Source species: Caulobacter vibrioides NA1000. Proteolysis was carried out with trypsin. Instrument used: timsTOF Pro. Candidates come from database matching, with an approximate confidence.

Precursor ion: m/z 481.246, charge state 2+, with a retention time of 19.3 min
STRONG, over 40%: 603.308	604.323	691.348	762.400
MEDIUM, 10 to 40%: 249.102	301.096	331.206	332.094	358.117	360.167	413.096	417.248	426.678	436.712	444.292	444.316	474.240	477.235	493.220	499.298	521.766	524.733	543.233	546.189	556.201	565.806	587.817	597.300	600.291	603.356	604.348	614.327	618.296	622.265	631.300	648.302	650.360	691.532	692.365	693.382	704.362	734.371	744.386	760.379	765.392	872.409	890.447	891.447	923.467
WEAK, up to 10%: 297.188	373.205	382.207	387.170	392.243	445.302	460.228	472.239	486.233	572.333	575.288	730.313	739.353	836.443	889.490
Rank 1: AGAASC[+57.0215]IVGR (confidence 0.99)
Theoretical neutral mass: 960.4811 Da
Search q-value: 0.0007
Protein match: Stalk cross-band protein StpB (stpB, A0A0H3CAY8)
Location: 181-190
Order not fixed by the main ion series: G2-A3, V8-R10
Fragment matches: y3 331.206, y4 444.292, p-H2O^2 472.239, y5 604.323, y6 691.348, y7-H2O 744.386, y7 762.400, y9 890.447